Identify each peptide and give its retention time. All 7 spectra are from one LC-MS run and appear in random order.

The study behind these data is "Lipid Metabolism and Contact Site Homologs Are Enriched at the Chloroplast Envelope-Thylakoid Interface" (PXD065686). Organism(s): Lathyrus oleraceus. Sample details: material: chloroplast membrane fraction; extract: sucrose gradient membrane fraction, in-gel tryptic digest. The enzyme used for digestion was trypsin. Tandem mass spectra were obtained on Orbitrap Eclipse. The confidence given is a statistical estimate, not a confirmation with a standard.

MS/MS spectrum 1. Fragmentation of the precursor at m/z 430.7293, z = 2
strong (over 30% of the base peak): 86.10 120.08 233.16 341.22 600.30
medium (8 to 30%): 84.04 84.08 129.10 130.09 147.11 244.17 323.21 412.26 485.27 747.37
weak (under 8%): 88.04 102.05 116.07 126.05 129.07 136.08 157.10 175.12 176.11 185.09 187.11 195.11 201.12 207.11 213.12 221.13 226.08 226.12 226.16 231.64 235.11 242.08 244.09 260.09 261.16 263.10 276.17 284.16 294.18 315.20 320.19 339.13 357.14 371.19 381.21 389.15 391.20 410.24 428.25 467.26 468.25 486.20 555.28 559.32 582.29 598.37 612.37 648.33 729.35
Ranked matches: {"LFDGSPPK": "confident, 99%"}
Interpreted peaks: 147.11 (y1), 244.17 (y2), 341.22 (y3), 428.25 (y4), 485.27 (y5), 600.30 (y6), 747.37 (y7), 261.16 (b2), 129.10 (y1-H2O), 130.09 (y1-NH3), 226.16 (y2-H2O), 323.21 (y3-H2O), 410.24 (y4-H2O), 467.26 (y5-H2O), 468.25 (y5-NH3), 582.29 (y6-H2O), 729.35 (y7-H2O), 233.16 (a2), 157.10 (int(SP-CO)), 185.09 (int(SP)), 195.11 (int(PP)), 235.11 (int(FD-CO)), 242.08 (int(DGS-H2O)), 260.09 (int(DGS)), 263.10 (int(FD)), 357.14 (int(DGSP)), 84.08 (immonium K-NH3), 86.10 (immonium L/I), 88.04 (immonium D), 120.08 (immonium F)
Eluted at 27.0 min

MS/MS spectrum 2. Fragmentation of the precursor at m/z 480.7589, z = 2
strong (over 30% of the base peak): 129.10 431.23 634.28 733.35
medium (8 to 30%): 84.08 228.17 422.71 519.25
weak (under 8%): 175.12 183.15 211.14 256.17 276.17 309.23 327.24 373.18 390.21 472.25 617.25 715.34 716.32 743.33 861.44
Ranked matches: {"VKVDENTR": "confident, 99%"}
Interpreted peaks: 175.12 (y1), 276.17 (y2), 390.21 (y3), 519.25 (y4), 634.28 (y5), 733.35 (y6), 861.44 (y7), 431.23 (y7(2+)), 228.17 (b2), 327.24 (b3), 373.18 (y3-NH3), 617.25 (y5-NH3), 715.34 (y6-H2O), 716.32 (y6-NH3), 422.71 (y7-NH3(2+)), 211.14 (b2-NH3), 309.23 (b3-H2O), 472.25 (parent-NH3(2+)), 84.08 (immonium K-NH3)
Eluted at 11.8 min

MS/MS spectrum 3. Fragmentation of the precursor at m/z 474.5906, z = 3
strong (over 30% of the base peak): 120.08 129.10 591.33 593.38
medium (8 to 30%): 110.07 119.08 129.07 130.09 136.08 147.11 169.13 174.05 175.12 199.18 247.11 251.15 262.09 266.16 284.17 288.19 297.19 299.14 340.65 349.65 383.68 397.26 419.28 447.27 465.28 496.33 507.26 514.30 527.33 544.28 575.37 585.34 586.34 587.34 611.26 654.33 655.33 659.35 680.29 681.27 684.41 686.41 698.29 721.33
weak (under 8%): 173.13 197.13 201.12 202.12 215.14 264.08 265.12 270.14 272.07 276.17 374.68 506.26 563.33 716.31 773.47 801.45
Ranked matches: {"EC[Carbamidomethyl]KPNSLPVLHK": "confident, 99%"}
Interpreted peaks: 147.11 (y1), 284.17 (y2), 397.26 (y3), 496.33 (y4), 593.38 (y5), 297.19 (y5(2+)), 716.31 (b6), 129.10 (y1-H2O), 130.09 (y1-NH3), 266.16 (y2-H2O), 272.07 (b2-H2O), 611.26 (b5-H2O), 698.29 (b6-H2O), 349.65 (b6-H2O(2+)), 262.09 (a2), 299.14 (int(PNS)), 447.27 (int(PVLH)), 110.07 (immonium H)
Eluted at 24.1 min

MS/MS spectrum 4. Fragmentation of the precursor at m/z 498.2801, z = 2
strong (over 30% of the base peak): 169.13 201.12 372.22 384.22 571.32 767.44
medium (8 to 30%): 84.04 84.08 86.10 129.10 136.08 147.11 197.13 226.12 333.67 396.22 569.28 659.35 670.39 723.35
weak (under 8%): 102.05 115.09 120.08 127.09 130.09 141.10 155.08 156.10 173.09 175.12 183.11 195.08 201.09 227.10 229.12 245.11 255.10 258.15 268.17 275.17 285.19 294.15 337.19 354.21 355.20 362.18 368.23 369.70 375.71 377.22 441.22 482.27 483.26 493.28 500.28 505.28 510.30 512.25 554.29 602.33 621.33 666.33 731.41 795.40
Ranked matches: {"DIPVAQPQK": "confident, 99%"}
Interpreted peaks: 147.11 (y1), 275.17 (y2), 372.22 (y3), 500.28 (y4), 571.32 (y5), 670.39 (y6), 767.44 (y7), 384.22 (y7(2+)), 229.12 (b2), 129.10 (y1-H2O), 130.09 (y1-NH3), 258.15 (y2-NH3), 354.21 (y3-H2O), 355.20 (y3-NH3), 482.27 (y4-H2O), 483.26 (y4-NH3), 554.29 (y5-NH3), 375.71 (y7-NH3(2+)), 201.12 (a2), 169.13 (int(PV-CO)), 197.13 (int(PV)), 226.12 (int(QP)), 268.17 (int(PVA)), 396.22 (int(PVAQ)), 493.28 (int(PVAQP)), 621.33 (int(PVAQPQ)), 84.04 (immonium Q-NH3), 84.08 (immonium K-NH3), 86.10 (immonium L/I)
Eluted at 25.8 min

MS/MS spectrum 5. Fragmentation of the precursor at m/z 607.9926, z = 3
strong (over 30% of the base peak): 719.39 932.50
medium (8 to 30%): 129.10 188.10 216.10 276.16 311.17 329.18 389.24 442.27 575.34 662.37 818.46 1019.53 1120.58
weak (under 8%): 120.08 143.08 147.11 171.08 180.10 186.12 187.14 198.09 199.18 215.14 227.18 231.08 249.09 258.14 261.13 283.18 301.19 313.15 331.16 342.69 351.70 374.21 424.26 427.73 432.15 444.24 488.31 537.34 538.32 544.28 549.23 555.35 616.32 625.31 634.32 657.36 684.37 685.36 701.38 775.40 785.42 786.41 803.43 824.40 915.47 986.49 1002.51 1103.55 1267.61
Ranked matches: {"NTLLIM[Oxidation]TSNVGSSVIEK": "confident, 99%"}
Interpreted peaks: 147.11 (y1), 276.16 (y2), 389.24 (y3), 488.31 (y4), 575.34 (y5), 662.37 (y6), 719.39 (y7), 818.46 (y8), 932.50 (y9), 1019.53 (y10), 1120.58 (y11), 1267.61 (y12), 634.32 (y12(2+)), 216.10 (b2), 329.18 (b3), 442.27 (b4), 555.35 (b5), 803.43 (b7), 129.10 (y1-H2O), 258.14 (y2-H2O), 701.38 (y7-H2O), 915.47 (y9-NH3), 1002.51 (y10-NH3), 1103.55 (y11-NH3), 625.31 (y12-H2O(2+)), 198.09 (b2-H2O), 311.17 (b3-H2O), 424.26 (b4-H2O), 537.34 (b5-H2O), 538.32 (b5-NH3), 684.37 (b6-H2O), 685.36 (b6-NH3), 785.42 (b7-H2O), 786.41 (b7-NH3), 986.49 (b9-H2O), 188.10 (a2), 301.19 (a3), 187.14 (int(TL-CO)), 199.18 (int(LL-CO)), 215.14 (int(TL)), 227.18 (int(LL)), 231.08 (int(M[Oxidation]T-H2O)), 249.09 (int(M[Oxidation]T)), 261.13 (int(IM[Oxidation])), 331.16 (int(VGSS)), 374.21 (int(LIM[Oxidation]))
Eluted at 72.3 min

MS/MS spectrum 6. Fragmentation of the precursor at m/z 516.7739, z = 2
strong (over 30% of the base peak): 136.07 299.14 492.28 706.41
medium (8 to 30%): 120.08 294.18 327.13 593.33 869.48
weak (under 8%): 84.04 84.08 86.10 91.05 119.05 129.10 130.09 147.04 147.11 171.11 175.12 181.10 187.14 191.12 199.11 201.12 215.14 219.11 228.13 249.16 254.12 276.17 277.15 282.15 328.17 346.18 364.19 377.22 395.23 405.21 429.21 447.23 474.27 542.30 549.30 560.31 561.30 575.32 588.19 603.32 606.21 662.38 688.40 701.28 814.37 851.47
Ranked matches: {"YYITPTFK": "confident, 99%"}
Interpreted peaks: 147.11 (y1), 294.18 (y2), 395.23 (y3), 492.28 (y4), 593.33 (y5), 706.41 (y6), 869.48 (y7), 327.13 (b2), 129.10 (y1-H2O), 130.09 (y1-NH3), 276.17 (y2-H2O), 277.15 (y2-NH3), 377.22 (y3-H2O), 474.27 (y4-H2O), 575.32 (y5-H2O), 688.40 (y6-H2O), 851.47 (y7-H2O), 299.14 (a2), 171.11 (int(TP-CO)), 181.10 (int(TP-H2O)), 187.14 (int(IT-CO)), 199.11 (int(TP)), 215.14 (int(IT)), 328.17 (int(PTF-H2O)), 346.18 (int(PTF)), 447.23 (int(TPTF)), 84.08 (immonium K-NH3), 86.10 (immonium L/I), 120.08 (immonium F), 136.07 (immonium Y)
Eluted at 56.9 min

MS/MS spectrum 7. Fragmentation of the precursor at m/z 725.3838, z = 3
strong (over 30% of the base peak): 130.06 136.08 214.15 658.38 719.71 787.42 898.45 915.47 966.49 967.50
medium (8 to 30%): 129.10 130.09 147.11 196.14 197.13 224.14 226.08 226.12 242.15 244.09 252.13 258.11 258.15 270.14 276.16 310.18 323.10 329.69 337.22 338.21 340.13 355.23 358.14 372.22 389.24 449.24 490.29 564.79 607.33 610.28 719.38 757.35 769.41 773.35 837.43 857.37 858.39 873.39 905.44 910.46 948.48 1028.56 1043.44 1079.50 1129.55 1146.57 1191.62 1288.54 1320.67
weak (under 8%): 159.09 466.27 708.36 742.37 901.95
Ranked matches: {"QLLEQNKEYIQEPATIEK": "confident, 99%"}
Interpreted peaks: 147.11 (y1), 276.16 (y2), 389.24 (y3), 490.29 (y4), 658.38 (y6), 329.69 (y6(2+)), 787.42 (y7), 915.47 (y8), 1028.56 (y9), 1191.62 (y10), 1320.67 (y11), 910.46 (y15(2+)), 242.15 (b2), 355.23 (b3), 1146.57 (b9), 129.10 (y1-H2O), 130.09 (y1-NH3), 258.15 (y2-H2O), 769.41 (y7-H2O), 898.45 (y8-NH3), 449.24 (y8-H2O(2+)), 901.95 (y15-NH3(2+)), 224.14 (b2-H2O), 337.22 (b3-H2O), 338.21 (b3-NH3), 466.27 (b4-H2O), 708.36 (b6-H2O), 966.49 (b8-NH3), 1129.55 (b9-NH3), 564.79 (b9-H2O(2+)), 214.15 (a2), 719.38 (parent-H2O(3+)), 719.71 (parent-NH3(3+)), 252.13 (int(PAT-H2O)), 258.11 (int(EQ)), 270.14 (int(PAT)), 136.08 (immonium Y)
Eluted at 57.3 min